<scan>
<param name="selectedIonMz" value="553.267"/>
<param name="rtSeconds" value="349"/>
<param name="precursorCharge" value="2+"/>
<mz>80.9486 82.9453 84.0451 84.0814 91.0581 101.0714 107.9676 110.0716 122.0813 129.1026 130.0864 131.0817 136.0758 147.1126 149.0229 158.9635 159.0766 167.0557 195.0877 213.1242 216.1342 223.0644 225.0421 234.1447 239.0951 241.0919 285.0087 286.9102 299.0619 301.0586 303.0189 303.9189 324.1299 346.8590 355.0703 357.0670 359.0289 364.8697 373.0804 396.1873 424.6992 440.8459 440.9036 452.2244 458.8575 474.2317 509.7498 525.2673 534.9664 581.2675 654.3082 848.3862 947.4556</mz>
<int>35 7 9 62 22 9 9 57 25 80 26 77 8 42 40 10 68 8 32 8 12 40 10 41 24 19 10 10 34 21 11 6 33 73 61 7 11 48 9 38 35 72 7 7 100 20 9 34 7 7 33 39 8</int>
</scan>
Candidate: SAVGHEYQSK
P(correct): 99%
Elemental formula: C47H72N14O17; Theoretical neutral mass: 1104.5200 Da; Bonds covered: 8 of 9; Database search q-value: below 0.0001; Protein match: Src substrate cortactin (CTTN, Q14247); Species: Homo sapiens
Interpreted peaks:
imm(E-18)	84.0451
imm(K-17)	84.0814
imm(Q)	101.0714
imm(H)	110.0716
y1-18	129.1026
y1-17	130.0864
a2	131.0817
imm(Y)	136.0758
y1	147.1126
b2	159.0766
y2-18	216.1342
y2	234.1447
GHE internal	324.1299
y6^2	396.1873
y7^2	424.6992
b5	452.2244
y8^2	474.2317
y9^2	509.7498
y4	525.2673
b6	581.2675
y5	654.3082
y7	848.3862
y8	947.4556

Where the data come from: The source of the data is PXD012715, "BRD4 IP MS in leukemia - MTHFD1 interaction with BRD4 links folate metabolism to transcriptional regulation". The sample analysed here came from Homo sapiens. Recorded for this sample: material: nuclear extract of leukemia cells; extract: BRD4 immunopurification, on-bead digest. The protein sample was treated with trypsin for digestion. Note that the data were acquired on Q Exactive with HCD fragmentation.